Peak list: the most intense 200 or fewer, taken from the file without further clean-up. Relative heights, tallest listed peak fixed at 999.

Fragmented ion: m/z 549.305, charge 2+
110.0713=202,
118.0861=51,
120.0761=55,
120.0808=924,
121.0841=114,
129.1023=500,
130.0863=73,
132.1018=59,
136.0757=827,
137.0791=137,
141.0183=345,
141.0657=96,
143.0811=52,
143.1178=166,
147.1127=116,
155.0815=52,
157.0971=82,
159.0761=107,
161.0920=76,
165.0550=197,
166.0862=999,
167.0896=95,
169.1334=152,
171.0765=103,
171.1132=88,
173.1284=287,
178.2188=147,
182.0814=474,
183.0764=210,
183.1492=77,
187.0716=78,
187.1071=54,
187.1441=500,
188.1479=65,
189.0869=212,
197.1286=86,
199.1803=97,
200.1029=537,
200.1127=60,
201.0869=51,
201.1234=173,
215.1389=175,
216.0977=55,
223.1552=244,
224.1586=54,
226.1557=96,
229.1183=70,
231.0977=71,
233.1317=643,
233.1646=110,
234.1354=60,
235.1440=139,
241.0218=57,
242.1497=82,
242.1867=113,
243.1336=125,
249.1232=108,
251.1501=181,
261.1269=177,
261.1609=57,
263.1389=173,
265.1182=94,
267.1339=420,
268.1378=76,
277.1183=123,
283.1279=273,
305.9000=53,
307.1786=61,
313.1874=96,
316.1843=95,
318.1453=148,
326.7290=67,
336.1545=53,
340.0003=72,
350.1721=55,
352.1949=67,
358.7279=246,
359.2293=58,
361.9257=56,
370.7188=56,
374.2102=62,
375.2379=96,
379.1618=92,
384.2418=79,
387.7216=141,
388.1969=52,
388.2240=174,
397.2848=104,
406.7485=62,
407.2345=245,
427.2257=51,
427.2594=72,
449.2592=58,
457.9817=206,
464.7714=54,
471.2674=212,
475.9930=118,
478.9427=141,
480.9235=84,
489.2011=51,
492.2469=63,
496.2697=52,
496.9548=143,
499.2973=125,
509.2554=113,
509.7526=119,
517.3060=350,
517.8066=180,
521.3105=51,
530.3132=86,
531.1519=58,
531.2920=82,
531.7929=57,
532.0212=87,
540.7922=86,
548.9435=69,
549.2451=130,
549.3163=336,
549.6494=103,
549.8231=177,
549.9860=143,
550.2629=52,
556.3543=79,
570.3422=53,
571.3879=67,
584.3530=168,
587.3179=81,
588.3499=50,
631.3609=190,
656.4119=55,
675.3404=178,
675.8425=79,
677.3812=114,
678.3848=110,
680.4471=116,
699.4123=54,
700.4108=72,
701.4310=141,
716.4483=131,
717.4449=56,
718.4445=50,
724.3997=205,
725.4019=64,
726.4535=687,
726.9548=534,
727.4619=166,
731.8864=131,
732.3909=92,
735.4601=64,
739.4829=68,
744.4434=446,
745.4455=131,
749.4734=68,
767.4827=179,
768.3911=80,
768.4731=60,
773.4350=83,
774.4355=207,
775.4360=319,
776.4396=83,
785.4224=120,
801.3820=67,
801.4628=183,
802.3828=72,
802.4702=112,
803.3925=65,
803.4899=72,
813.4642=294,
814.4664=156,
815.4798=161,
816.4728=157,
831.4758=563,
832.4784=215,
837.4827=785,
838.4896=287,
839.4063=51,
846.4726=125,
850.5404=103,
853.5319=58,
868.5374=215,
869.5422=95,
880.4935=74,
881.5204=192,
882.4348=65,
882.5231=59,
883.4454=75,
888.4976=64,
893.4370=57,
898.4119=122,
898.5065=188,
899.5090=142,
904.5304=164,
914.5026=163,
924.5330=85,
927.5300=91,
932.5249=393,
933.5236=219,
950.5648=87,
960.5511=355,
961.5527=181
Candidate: M[Oxidation]IIRTLSTF
Reliability: 0.99
Runners-up: none
Modifications: oxidation on M1
Elemental formula: C49H84N12O14S
Theoretical neutral mass: 1096.5951 Da
Cleavages seen: 8 of 8
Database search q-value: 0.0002
Protein match: Retinol-binding protein 1 (RBP1, P09455)
Protein positions: 50-58
Measured neutral mass: 1096.595 Da
Fragment annotation: 166.0862 = y1; 120.0808 = immonium F; 837.4827 = y7; 233.1317 = a2; 831.4758 = b7; 744.4434 = b6; 267.1339 = y2; 932.5249 = b8; 517.3060 = prec-CH4SO++; 813.4642 = b7-H2O; 838.4896 = y7 M+1; 407.2345 = b7-H2O++; 933.5236 = b8 M+1; 832.4784 = b7 M+1; 724.3997 = y6; 631.3609 = b5; 517.8066 = prec-CH4SO++ M+1; 767.4827 = b7-CH4SO; 261.1269 = b2; 904.5304 = a8; 814.4664 = b7-H2O M+1; 745.4455 = b6 M+1; 716.4483 = a6; 680.4471 = b6-CH4SO; 121.0841 = immonium F M+1; 249.1232 = y2-H2O; 316.1843 = b5++; 167.0896 = y1 M+1; 950.5648 = y8; 540.7922 = prec-NH3++; 197.1286 = b2-CH4SO; 530.3132 = b4; 268.1378 = y2 M+1; 725.4019 = y6 M+1; 374.2102 = b3; 307.1786 = b5-H2O++; 234.1354 = a2 M+1; 336.1545 = y3-H2O

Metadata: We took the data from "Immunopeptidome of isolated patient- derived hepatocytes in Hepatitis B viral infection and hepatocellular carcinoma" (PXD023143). Sample source (organism): Homo sapiens. The study maps HLA class I peptides presented by primary hepatocytes isolated from liver tissue of patients with HBV infection and/or hepatocellular carcinoma, to find HBV-derived and tumour-associated antigen peptides for immunotherapy. Hepatocytes from tumour-free and tumour tissues were isolated without perfusion, HLA-I complexes were immunoprecipitated, and the eluted peptides were identified by LC-MS/MS. The samples were not digested with a protease. The fragmentation method was HCD, and the measurements were made on Orbitrap Fusion Lumos.